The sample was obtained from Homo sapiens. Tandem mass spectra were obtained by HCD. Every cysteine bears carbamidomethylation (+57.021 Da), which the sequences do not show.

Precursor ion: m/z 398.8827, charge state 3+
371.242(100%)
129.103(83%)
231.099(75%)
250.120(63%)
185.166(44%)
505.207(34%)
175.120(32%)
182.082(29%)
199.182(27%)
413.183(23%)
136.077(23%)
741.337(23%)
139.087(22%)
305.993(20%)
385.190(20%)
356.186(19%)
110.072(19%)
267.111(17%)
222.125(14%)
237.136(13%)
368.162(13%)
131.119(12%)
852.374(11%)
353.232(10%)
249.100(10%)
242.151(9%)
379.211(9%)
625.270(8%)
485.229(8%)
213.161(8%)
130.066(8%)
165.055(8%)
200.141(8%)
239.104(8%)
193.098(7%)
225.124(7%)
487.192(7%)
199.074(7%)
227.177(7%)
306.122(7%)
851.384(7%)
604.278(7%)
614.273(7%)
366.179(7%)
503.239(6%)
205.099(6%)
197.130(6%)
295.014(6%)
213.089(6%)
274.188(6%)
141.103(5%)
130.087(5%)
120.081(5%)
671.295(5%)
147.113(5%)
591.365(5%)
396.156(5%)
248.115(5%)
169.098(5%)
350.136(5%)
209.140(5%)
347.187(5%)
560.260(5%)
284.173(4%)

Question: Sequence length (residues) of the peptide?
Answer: Length: 10 residues.

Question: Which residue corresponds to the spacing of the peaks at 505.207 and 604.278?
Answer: Taking the difference yields 99.071, in agreement with valine (V), residue mass 99.068.

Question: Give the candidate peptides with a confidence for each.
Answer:
1. VLLQHVHEGY - 0.99

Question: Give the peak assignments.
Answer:
110.07,Imm-H
136.08,Imm-Y
182.08,y1
185.17,a2
213.16,b2
239.10,y2
350.14,y3-H2O
366.18,VHE internal
379.21,LQH internal
487.19,y4-H2O
503.24,HVHE internal
505.21,y4
591.37,b5
604.28,y5
741.34,y6
851.38,y7-H2O
852.37,y7-NH3

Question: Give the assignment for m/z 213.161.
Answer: That's b2 at m/z 213.161, in other words the first 2 residues (VL), charge 1+.

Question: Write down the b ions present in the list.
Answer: b2 and b5.

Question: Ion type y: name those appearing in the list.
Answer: y1, y2, y4, y5 and y6.